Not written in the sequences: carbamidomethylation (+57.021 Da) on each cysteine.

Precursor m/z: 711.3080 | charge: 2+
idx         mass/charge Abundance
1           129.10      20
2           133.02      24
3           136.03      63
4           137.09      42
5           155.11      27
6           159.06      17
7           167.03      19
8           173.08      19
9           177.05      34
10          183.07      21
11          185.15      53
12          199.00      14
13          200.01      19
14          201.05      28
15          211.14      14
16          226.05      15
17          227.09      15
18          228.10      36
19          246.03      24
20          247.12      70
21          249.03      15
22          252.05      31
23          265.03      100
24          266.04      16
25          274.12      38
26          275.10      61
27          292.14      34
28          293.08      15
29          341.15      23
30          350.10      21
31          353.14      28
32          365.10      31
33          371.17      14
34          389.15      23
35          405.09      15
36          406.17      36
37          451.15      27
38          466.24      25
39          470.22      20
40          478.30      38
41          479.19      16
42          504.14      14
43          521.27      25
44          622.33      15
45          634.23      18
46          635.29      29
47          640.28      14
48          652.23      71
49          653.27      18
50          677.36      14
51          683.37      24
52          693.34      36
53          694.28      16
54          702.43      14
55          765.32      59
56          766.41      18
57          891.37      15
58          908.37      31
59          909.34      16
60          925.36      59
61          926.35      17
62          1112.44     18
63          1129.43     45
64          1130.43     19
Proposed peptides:
#1 EYGFCIMDNHK[Label:13C(6)15N(2)] - 0.99
Calculated monoisotopic mass: 1420.5995 Da
Error: +1.4 ppm
Explained intensity: 44%
Protein's organism: Homo sapiens
Peak annotations:
265.03,a2
652.23,y5
136.03,imm. Y
275.10,b2-H2O or y2-NH3
925.36,y7
765.32,y6
1129.43,y9
274.12,y2-H2O
406.17,y3
292.14,y2
155.11,y1
521.27,y4
389.15,y3-NH3
350.10,b3
653.27,y5 M+1
634.23,y5-H2O or b10(2+)
1112.44,y9-NH3 or b9-H2O
766.41,y6 M+1
926.35,y7 M+1
293.08,b2
504.14,y4-NH3
702.43,precursor-H2O(2+)

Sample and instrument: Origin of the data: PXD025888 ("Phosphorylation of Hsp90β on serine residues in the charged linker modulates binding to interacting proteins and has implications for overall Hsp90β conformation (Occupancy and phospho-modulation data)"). Biological source: Homo sapiens. MS/MS acquired on Orbitrap Fusion. Fragment m/z values are accurate only to about 0.5.